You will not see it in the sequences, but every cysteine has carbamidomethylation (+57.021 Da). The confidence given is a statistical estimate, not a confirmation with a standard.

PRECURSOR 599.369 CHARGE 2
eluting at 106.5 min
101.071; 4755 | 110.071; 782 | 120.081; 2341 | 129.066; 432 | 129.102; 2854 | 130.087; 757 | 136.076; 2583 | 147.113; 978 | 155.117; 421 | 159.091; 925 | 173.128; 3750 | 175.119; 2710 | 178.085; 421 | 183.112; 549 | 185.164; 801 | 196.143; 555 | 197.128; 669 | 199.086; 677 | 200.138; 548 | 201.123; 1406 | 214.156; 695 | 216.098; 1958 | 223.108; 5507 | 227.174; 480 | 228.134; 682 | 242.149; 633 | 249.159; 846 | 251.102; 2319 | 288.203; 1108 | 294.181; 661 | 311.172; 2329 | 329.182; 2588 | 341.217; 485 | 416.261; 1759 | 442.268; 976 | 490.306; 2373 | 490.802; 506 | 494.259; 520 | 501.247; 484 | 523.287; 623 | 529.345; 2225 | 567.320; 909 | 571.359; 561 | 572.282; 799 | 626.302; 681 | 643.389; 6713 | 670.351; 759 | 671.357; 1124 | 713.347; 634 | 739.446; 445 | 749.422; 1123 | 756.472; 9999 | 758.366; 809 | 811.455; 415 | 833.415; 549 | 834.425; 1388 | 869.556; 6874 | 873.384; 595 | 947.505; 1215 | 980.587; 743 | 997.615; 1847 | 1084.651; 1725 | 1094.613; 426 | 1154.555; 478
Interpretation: LSQLLNLQLR (0.99)
Modified residues: none
Chemical formula: C53H96N16O15
Bonds covered: 9 of 9
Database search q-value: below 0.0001
From protein: Sortilin-related receptor (Sorl1, O88307)
Location: 481-490
Protein's organism: Mus musculus
Measured neutral mass: 1196.723 Da
Order taken from the database: none
Ions assigned:
101.071; 4755 [immonium Q] | 110.071; 782 [n/a] | 120.081; 2341 [n/a] | 129.066; 432 [n/a] | 129.102; 2854 [n/a] | 130.087; 757 [n/a] | 136.076; 2583 [n/a] | 147.113; 978 [n/a] | 155.117; 421 [n/a] | 159.091; 925 [n/a] | 173.128; 3750 [a2] | 175.119; 2710 [y1] | 178.085; 421 [n/a] | 183.112; 549 [b2-H2O] | 185.164; 801 [n/a] | 196.143; 555 [n/a] | 197.128; 669 [n/a] | 199.086; 677 [n/a] | 200.138; 548 [int. LN-CO] | 201.123; 1406 [b2] | 214.156; 695 [int. QL-CO] | 216.098; 1958 [int. SQ] | 223.108; 5507 [n/a] | 227.174; 480 [int. LL] | 228.134; 682 [int. LN] | 242.149; 633 [int. QL] | 249.159; 846 [n/a] | 251.102; 2319 [n/a] | 288.203; 1108 [y2] | 294.181; 661 [n/a] | 311.172; 2329 [b3-H2O] | 329.182; 2588 [b3] | 341.217; 485 [int. LLN] | 416.261; 1759 [y3] | 442.268; 976 [b4] | 490.306; 2373 [n/a] | 490.802; 506 [y8-NH3++] | 494.259; 520 [n/a] | 501.247; 484 [n/a] | 523.287; 623 [n/a] | 529.345; 2225 [y4] | 567.320; 909 [n/a] | 571.359; 561 [n/a] | 572.282; 799 [n/a] | 626.302; 681 [n/a] | 643.389; 6713 [y5] | 670.351; 759 [n/a] | 671.357; 1124 [n/a] | 713.347; 634 [n/a] | 739.446; 445 [y6-NH3] | 749.422; 1123 [n/a] | 756.472; 9999 [y6] | 758.366; 809 [n/a] | 811.455; 415 [n/a] | 833.415; 549 [n/a] | 834.425; 1388 [n/a] | 869.556; 6874 [y7] | 873.384; 595 [n/a] | 947.505; 1215 [n/a] | 980.587; 743 [y8-NH3] | 997.615; 1847 [y8] | 1084.651; 1725 [y9] | 1094.613; 426 [n/a] | 1154.555; 478 [n/a]

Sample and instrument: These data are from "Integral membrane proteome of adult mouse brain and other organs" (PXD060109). The origin of the sample is Mus musculus. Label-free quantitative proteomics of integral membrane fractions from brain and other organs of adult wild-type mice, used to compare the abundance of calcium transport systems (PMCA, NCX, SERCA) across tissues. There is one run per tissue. Experimental condition: genotype: wild type; material: kidney; extract: integral membrane fraction (carbonate-extracted); time: adult. The enzyme used for digestion was trypsin.